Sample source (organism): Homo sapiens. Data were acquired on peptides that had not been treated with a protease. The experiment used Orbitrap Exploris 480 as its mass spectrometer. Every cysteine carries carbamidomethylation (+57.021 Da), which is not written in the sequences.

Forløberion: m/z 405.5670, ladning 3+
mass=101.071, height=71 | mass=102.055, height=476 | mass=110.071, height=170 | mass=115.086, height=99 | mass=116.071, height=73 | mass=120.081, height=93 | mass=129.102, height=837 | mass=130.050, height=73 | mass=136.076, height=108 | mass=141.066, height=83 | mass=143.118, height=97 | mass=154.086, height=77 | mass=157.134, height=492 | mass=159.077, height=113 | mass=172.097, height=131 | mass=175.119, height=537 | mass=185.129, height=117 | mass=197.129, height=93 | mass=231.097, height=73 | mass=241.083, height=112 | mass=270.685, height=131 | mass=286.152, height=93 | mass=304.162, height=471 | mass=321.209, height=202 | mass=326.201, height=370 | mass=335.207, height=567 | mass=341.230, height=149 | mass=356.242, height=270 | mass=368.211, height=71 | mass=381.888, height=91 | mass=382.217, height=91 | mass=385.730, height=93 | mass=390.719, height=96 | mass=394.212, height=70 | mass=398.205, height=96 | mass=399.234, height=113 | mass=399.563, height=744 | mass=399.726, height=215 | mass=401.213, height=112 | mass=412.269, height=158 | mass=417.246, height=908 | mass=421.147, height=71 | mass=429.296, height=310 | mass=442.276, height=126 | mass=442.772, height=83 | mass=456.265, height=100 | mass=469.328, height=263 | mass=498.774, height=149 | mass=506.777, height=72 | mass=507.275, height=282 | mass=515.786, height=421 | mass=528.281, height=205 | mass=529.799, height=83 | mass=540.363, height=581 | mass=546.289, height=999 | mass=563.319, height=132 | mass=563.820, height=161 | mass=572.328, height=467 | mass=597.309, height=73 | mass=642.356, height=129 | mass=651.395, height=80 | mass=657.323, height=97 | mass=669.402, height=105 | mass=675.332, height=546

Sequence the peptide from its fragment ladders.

Charge 3+ and m/z 405.5670 put the neutral mass of the precursor at 1213.679 Da.

y series, C-terminal end first, starting from the mass of water plus a proton (19.018):
y1 175.119: +156.101 = R
y2 304.162: +129.043 = E
y3 417.246: +113.084 = L/I
y4 546.289: +129.043 = E
y5 675.332: +129.043 = E
What remains between the final y ion and the whole peptide (MH+)? 539.35 = a gap of unknown composition

b series, reading in from the N-terminus, initial value a proton (1.007):
b2 185.129: +184.122 = possibly A + L/I
b3 341.230: +156.101 = R
b4 412.269: +71.039 = A
b5 540.363: +128.094 = K
b6 669.402: +129.039 = E

Result: (184.122 Da)RAKEELER, incomplete where a mass is shown. Any L could be I.

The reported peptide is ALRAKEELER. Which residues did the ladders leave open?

The gap of 184.122 is AL, calculated 184.121.
Calculated mass 1213.678 Da; observed 1213.679 Da.

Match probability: 99%
Ion assignments: 102.06 -> immonium E, 157.13 -> a2, 175.12 -> y1, 185.13 -> b2, 270.69 -> b5^2+, 286.15 -> y2-18, 304.16 -> y2, 326.20 -> b6-18^2+, 335.21 -> b6^2+, 341.23 -> b3, 356.24 -> internal-RAK, 381.89 -> y9^3+, 390.72 -> b7-18^2+, 399.23 -> y3-18, 399.56 -> p-18^3+, 399.73 -> b7^2+, 412.27 -> b4, 417.25 -> y3, 456.27 -> b8^2+, 469.33 -> internal-LRAK, 506.78 -> y8-18^2+, 507.28 -> y8-17^2+, 515.79 -> y8^2+, 528.28 -> y4-18, 540.36 -> b5, 546.29 -> y4, 563.32 -> y9-18^2+, 563.82 -> y9-17^2+, 572.33 -> y9^2+, 651.40 -> b6-18, 657.32 -> y5-18, 669.40 -> b6, 675.33 -> y5